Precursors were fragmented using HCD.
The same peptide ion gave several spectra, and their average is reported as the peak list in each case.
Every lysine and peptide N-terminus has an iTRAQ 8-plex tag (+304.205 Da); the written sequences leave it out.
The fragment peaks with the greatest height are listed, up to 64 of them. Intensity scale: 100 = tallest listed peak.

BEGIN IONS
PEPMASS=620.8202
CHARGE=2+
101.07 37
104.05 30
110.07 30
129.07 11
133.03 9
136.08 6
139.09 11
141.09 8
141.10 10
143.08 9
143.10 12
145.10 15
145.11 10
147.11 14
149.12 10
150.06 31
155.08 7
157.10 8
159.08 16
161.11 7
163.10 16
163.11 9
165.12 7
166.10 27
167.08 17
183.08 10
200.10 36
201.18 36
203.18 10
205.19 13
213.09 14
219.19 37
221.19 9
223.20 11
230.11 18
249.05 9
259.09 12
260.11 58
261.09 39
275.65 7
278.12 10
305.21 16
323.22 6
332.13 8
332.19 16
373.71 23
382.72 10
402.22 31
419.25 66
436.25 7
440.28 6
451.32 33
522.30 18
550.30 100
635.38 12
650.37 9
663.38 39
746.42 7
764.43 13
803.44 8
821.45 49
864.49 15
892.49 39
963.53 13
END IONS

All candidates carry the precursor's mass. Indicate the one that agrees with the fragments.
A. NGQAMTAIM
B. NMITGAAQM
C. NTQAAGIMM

B, peptide NMITGAAQM.

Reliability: secure, 99%
Peak identities: imm(Q) = 101.07, imm(M) = 104.05, y1 = 150.06, int(GAA) = 200.10, int(TGA) = 230.11, y2-H2O = 260.11, y2-NH3 = 261.09, y2 = 278.12, tag ion = 305.21, y3-NH3 = 332.13, b1 = 419.25, a2 = 522.30, b2 = 550.30, a3 = 635.38, b3 = 663.38, b4-H2O = 746.42, b4 = 764.43, b5-H2O = 803.44, b5 = 821.45, a6 = 864.49, b6 = 892.49, b7 = 963.53